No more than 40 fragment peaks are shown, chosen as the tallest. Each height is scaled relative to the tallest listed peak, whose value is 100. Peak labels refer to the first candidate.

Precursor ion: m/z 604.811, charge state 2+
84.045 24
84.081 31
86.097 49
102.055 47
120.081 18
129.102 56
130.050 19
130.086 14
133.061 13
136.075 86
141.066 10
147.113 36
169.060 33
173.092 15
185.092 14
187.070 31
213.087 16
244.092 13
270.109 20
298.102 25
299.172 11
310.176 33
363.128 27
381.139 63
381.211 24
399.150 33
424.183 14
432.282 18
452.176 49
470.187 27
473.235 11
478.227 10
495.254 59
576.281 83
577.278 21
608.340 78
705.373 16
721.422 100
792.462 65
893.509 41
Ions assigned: immonium E-H2O = 84.045, immonium K-NH3 = 84.081, immonium L/I = 86.097, a1 = 102.055, y1-H2O = 129.102, y1-NH3 = 130.086, immonium Y = 136.075, y1 = 147.113, b2-H2O = 169.060, int TA = 173.092, b2 = 187.070, b3-H2O = 298.102, int INA = 299.172, y2 = 310.176, y3 = 381.211, b4-H2O = 399.150, b5-H2O = 470.187, y4-NH3 = 478.227, y4 = 495.254, y5 = 608.340, y6 = 721.422, y7 = 792.462, y8 = 893.509
Top candidate: EGETALINAYK
Confidence: almost certain
Modified residues: none
Formula: C53H85N13O19
Calculated mass: 1207.6085 Da
Explained intensity: 69%
Order not fixed by the main ion series: E1-G2

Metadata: Biological source: Maribacter sp. MAR_2009_72. Enzyme: trypsin. Instrument: Q Exactive HF; fragmentation: HCD.